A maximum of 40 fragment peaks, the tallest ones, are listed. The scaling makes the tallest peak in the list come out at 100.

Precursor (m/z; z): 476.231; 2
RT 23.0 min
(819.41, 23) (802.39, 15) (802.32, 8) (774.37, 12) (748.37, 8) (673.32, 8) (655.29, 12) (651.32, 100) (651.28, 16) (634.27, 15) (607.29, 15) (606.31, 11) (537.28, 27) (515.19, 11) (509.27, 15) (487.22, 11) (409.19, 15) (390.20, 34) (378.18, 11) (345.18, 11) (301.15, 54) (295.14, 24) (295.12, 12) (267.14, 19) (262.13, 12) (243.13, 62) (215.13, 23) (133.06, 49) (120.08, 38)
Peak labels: imm F at 120.08 | b2 at 243.13 | int. FF at 295.14 | y3 at 301.15 | b3 at 390.20 | int. FFN at 409.19 | b4 at 537.28 | b5 at 651.32 | b6 at 748.37 | b7-NH3 at 802.39 | b7 at 819.41
Likeliest peptide: LEFFNPAN
ID confidence: 0.99
PTMs: none
Elemental formula: C45H62N10O13
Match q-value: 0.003
Order not shown by the fragments: L1-E2

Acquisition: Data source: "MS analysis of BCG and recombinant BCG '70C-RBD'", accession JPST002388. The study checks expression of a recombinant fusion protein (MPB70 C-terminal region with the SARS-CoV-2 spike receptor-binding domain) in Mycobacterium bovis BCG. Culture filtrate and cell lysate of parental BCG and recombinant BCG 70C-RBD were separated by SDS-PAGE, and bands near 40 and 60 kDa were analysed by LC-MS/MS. The protease here was trypsin. The measurements were made on TripleTOF 5600.